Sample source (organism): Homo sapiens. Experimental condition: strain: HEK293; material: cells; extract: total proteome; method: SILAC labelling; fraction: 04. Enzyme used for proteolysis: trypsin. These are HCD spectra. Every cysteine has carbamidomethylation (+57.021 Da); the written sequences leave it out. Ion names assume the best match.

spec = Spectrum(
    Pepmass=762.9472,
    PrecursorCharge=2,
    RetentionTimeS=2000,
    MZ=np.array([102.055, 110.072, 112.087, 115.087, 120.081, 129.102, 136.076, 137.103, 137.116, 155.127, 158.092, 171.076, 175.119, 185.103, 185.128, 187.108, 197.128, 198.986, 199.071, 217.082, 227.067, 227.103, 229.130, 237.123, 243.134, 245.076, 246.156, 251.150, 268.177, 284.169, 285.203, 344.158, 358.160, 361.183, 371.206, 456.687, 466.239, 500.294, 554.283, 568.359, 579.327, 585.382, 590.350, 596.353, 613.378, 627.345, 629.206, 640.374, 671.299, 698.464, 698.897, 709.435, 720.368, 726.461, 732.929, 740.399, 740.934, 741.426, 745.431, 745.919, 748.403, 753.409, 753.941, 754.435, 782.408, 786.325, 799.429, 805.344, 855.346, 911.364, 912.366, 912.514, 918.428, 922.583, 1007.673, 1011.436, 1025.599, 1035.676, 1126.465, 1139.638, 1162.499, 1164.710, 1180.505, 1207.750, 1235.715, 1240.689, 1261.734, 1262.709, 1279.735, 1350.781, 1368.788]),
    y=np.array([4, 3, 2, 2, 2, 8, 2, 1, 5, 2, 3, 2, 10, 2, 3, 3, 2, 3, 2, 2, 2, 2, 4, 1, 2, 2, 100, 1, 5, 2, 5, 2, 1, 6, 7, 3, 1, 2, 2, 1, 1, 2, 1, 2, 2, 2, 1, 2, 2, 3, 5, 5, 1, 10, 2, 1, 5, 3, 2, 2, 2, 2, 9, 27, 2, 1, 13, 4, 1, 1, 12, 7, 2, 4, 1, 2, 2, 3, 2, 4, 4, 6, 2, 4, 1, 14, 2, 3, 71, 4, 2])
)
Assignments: 175.119 (y1 +R), 246.156 (y2 +A), 361.183 (y3 +D), 799.429 (y7), 912.514 (y8 +I), 1025.599 (y9 +I), 1139.638 (y10 +N), 1240.689 (y11 +T), 698.897 (y12^2 +R), 285.203 (b2 +KR), 500.294 (b4 +TN), 613.378 (b5 +I), 726.461 (b6 +I), 922.583 (b8 +PV), 1035.676 (b9 +I), 1164.710 (b10 +E), 1279.735 (b11 +D), 640.374 (b11^2), 1350.781 (b12 +A), 158.092 (y1-17), 229.130 (y2-17), 344.158 (y3-17), 782.408 (y7-17), 268.177 (b2-17), 596.353 (b5-17), 709.435 (b6-17), 1261.734 (b11-18), 1262.709 (b11-17), 585.382 (a5), 698.464 (a6), 1007.673 (a9), 753.941 (precursor-18^2), 754.435 (precursor-17^2), 197.128 (internal PV), 217.082 (internal ED-28), 227.067 (internal ED-18), 243.134 (internal IE), 245.076 (internal ED), 358.160 (internal IED), 554.283 (internal PVIED), 102.055 (immonium E), 112.087 (immonium R-17)
Proposed peptides:
- KRTNIIPVIEDAR (70%)
- KRTNIIPVLEDAR (30%)